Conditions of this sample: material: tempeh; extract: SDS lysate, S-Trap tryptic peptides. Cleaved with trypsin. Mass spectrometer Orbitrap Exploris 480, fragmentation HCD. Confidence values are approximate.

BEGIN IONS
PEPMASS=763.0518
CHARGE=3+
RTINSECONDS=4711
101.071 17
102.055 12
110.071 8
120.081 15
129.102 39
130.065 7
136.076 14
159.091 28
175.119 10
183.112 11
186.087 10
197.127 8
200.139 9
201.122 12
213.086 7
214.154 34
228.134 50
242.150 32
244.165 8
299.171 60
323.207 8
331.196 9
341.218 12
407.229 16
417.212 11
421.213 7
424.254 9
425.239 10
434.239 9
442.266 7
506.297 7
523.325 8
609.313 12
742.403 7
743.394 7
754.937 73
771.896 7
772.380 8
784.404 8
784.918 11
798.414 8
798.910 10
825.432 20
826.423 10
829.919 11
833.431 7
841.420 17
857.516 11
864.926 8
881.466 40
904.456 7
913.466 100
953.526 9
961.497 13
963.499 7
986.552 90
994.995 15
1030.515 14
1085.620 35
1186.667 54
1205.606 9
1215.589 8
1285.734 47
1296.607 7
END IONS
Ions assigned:
y1 175.119
y7 825.432
y8 953.526
y10 1215.589
y13^2 771.896
y15^2 864.926
y16^2 913.466
y17^2 994.995
y18^2 1030.515
b2 228.134
b3 299.171
y16-64^2 881.466
y16-18^2 904.456
a2 200.139
immonium Y 136.076
immonium W 159.091
Assignment: INAYPSVDLVM[+15.9949]DKPNGPVWR, probable, 90%
PTMs: oxidation on M11
Molecular formula: C103H159N27O30S
Share of listed intensity explained: 34%
Cleavages seen: 9 of 19
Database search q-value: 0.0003
Observed mass: 2286.134 Da
Order not fixed by the main ion series: I1-N2, S6-V7, D8-V10, M11-D12, P14-W19
Likely interfering peptide: QIVTVEGGLSVISPK (2+), giving b2 242.150, y2 244.165, y3 331.196, b3 341.218, b4 442.266, y10 986.552, y11 1085.620, y12 1186.667, y13 1285.734